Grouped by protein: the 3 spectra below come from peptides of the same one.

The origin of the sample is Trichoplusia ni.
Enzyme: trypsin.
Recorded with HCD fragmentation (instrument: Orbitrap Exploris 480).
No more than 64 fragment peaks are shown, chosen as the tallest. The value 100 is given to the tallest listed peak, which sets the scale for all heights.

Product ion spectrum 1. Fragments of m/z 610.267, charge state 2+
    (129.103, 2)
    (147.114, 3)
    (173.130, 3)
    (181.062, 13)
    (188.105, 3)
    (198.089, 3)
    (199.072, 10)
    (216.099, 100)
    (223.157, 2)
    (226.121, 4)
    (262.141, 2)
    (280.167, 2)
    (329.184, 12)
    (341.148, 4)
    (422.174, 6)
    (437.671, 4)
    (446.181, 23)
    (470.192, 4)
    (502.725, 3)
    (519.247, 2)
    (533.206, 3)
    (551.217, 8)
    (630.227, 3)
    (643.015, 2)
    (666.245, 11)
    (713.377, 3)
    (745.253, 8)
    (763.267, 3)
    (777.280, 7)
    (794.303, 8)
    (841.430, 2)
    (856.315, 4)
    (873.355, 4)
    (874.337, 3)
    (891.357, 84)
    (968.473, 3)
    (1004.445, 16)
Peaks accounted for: {"147.114": "y1", "262.141": "y2", "422.174": "y3", "551.217": "y4", "666.245": "y5", "794.303": "y6", "891.357": "y7", "446.181": "y7^2+", "1004.445": "y8", "502.725": "y8^2+", "216.099": "b2", "329.184": "b3", "129.103": "y1-18", "533.206": "y4-18", "777.280": "y6-17", "874.337": "y7-17", "437.671": "y7-17^2+", "198.089": "b2-18", "199.072": "b2-17", "188.105": "a2", "226.121": "internal PQ", "341.148": "internal PQD", "470.192": "internal PQDE", "630.227": "internal PQDEC(+57.02)", "745.253": "internal PQDEC(+57.02)D"}
Best candidate: SQLPQDEC(+57.02)DK
Chance of being right: 0.99

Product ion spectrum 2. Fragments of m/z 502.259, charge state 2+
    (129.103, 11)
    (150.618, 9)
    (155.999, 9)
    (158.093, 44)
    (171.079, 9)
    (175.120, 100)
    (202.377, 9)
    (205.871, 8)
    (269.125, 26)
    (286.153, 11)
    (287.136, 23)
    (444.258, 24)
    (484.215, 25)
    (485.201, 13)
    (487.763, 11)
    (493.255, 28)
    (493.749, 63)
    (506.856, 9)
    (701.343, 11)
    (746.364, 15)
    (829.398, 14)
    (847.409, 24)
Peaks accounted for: {"175.120": "y1", "746.364": "y6", "847.409": "y7", "444.258": "b4", "701.343": "b6", "829.398": "b7", "158.093": "y1-17", "286.153": "y2-17", "493.255": "precursor-18^2+", "493.749": "precursor-17^2+"}
Best candidate: RTVSPC(+57.02)QR
Chance of being right: 0.98

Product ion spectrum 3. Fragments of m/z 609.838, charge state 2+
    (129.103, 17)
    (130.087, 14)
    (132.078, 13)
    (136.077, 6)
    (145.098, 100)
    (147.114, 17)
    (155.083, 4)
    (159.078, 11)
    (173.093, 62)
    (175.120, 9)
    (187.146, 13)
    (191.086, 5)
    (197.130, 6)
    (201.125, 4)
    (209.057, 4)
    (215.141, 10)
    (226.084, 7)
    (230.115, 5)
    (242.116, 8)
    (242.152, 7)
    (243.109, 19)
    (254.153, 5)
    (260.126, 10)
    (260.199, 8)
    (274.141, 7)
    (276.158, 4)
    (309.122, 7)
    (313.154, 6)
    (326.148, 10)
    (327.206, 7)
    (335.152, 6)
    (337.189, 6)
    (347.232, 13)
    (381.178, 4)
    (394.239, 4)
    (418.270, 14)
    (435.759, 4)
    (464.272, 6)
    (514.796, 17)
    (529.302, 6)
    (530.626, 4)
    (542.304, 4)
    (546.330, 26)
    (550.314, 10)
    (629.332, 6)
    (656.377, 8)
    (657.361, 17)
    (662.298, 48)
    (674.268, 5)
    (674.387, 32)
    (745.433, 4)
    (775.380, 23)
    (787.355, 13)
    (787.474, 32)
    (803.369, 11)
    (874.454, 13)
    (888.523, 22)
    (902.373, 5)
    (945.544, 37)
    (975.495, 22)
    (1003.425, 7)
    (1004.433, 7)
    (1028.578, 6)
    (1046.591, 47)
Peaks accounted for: {"147.114": "y1", "260.199": "y2", "347.232": "y3", "418.270": "y4", "546.330": "y5", "674.387": "y6", "787.474": "y7", "394.239": "y7^2+", "888.523": "y8", "945.544": "y9", "1046.591": "y10", "173.093": "b2", "274.141": "b3", "129.103": "y1-18", "130.087": "y1-17", "529.302": "y5-17", "656.377": "y6-18", "657.361": "y6-17", "435.759": "y8-18^2+", "464.272": "y9-18^2+", "1028.578": "y10-18", "514.796": "y10-18^2+", "550.314": "y11-18^2+", "155.083": "b2-18", "313.154": "b4-18", "145.098": "a2", "159.078": "internal TG", "187.146": "internal TL-28", "197.130": "internal TL-18", "201.125": "internal SL", "215.141": "internal TL", "230.115": "internal ATG", "242.116": "internal TGT-18", "242.152": "internal LQ", "260.126": "internal TGT"}
Best candidate: TATGTLQQASLK
Chance of being right: 0.99

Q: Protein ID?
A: Heat shock 70 kDa protein cognate 5 (LOC113505692, A0A7E5WTY1).

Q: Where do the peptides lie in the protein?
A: RTVSPCQR (368-375), SQLPQDECDK (608-617), TATGTLQQASLK (642-653).

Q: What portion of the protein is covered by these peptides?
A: 30 out of 686 residues (4%).